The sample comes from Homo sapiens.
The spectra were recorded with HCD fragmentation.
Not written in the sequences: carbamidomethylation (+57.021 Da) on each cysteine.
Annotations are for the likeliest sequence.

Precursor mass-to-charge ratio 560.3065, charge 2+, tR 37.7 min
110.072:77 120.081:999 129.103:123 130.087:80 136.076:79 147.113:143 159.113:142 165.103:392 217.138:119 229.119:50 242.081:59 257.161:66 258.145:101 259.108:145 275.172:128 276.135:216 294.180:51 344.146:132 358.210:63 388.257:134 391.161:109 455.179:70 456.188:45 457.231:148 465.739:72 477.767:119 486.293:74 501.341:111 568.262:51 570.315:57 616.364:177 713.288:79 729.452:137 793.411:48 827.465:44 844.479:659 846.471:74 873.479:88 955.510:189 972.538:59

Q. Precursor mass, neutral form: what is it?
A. Evaluating 2 × (m/z − 1.00728) gives 1118.598 Da.

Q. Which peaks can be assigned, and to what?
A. {"y1 +K": 147.113, "y2 +Q": 275.172, "y3 +L": 388.257, "y4 +L": 501.341, "y5 +D": 616.364, "y6 +I": 729.452, "y7 +D": 844.479, "y8 +Q": 972.538, "b2 +FQ": 276.135, "b3 +D": 391.161, "y1-H2O": 129.103, "y1-NH3": 130.087, "y2-H2O": 257.161, "y2-NH3": 258.145, "y8-NH3": 955.510, "y8-H2O++": 477.767, "b2-NH3": 259.108, "int DI": 229.119, "int DID": 344.146, "int DIDL": 457.231, "immonium F": 120.081}

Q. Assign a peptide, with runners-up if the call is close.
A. {"FQDIDLLQK": "near certain"}

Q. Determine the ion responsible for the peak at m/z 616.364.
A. Assignment for m/z 616.364: y5, i.e. the last 5 residues (DLLQK), charge 1+.

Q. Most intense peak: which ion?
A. m/z 120.081: immonium F, the immonium ion of phenylalanine.

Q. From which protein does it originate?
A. Meiotic recombination protein DMC1/LIM15 homolog (DMC1, Q14565), residues 21 to 29.

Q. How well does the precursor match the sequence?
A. Compared with the calculated m/z (560.3059), the error amounts to +1.1 ppm.